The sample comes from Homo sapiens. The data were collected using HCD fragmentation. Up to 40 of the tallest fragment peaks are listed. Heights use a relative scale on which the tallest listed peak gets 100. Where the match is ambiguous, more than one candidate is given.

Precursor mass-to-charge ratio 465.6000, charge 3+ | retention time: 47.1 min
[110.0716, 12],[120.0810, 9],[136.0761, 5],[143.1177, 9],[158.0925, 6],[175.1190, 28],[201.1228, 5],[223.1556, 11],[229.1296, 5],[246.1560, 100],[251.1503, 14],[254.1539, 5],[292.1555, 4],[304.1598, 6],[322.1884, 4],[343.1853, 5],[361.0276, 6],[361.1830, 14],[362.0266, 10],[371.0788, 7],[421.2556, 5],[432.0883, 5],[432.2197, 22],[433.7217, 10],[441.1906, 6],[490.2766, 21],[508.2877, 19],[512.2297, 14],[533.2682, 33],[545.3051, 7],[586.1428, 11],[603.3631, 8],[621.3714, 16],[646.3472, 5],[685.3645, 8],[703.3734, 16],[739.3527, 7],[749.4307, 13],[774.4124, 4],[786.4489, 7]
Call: HIGISIAGLTADAR, 90%
Modifications: none | Theoretical neutral mass: 1393.7678 Da | Backbone bonds with an ion: 11 of 13
Fragment matches:
175.1190	y1
246.1560	y2
361.1830	y3
432.2197	y4
533.2682	y5
646.3472	y6
703.3734	y7
774.4124	y8
251.1503	b2
421.2556	b4
508.2877	b5
621.3714	b6
749.4307	b8
158.0925	y1-NH3
229.1296	y2-NH3
685.3645	y7-H2O
343.1853	y7-H2O^2+
490.2766	b5-H2O
603.3631	b6-H2O
223.1556	a2
201.1228	int(IS)
110.0716	H immonium